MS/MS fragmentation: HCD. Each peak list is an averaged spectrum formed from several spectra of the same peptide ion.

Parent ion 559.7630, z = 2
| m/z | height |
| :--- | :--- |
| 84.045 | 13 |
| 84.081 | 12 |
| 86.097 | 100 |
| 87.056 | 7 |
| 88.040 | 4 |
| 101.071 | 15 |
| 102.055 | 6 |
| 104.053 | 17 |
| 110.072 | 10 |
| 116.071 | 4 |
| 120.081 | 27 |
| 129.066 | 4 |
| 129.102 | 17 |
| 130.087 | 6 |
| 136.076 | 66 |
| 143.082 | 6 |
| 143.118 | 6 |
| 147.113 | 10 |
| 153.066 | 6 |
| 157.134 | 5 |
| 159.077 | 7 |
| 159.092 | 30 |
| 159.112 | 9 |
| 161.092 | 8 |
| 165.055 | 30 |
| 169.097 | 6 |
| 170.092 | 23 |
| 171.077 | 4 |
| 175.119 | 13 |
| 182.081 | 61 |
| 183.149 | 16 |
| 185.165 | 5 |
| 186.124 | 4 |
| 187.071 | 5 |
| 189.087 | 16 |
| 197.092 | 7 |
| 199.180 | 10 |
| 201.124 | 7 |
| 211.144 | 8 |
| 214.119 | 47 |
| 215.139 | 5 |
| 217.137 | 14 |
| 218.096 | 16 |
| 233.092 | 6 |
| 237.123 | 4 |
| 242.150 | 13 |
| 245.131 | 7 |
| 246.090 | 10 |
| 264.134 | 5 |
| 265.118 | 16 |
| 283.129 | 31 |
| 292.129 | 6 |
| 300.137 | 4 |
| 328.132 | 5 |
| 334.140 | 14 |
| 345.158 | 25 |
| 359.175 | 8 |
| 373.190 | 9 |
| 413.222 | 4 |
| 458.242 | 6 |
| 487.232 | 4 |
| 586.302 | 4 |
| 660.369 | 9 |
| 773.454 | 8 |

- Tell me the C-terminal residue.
  Tyrosine (Y)

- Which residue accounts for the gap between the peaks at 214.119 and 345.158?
  The spacing comes out at 131.039. That corresponds to methionine (M), residue mass 131.040.

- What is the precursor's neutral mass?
  The m/z less the proton mass (1.00728), all multiplied by 2, is 1117.511 Da.

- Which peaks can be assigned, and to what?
  182.081: y1 +Y
283.129: y2 +T
214.119: b2 +VN
345.158: b3 +M
458.242: b4 +L
586.302: b5 +Q
265.118: y2-18
197.092: b2-17
328.132: b3-17
186.124: a2
161.092: internal ST-28
171.077: internal ST-18
189.087: internal ST
217.137: internal ML-28
218.096: internal NM-28
242.150: internal LQ
245.131: internal ML
246.090: internal NM
264.134: internal QY-28
292.129: internal QY
359.175: internal NML
373.190: internal MLQ
487.232: internal NMLQ
84.045: Imm-Q-17
86.097: Imm-L/I
87.056: Imm-N
101.071: Imm-Q
104.053: Imm-M
136.076: Imm-Y

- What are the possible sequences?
  1) VNMLQYSTY [0.99]

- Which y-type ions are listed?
  y1 and y2.

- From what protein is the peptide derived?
  Acetyl-coenzyme A carboxylase carboxyl transferase subunit alpha (accA, P0ABD5), residues 217 to 225.

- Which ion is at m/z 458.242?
  The peak at m/z 458.242 is the ion b4, which here means the first 4 residues (VNML), charge 1+.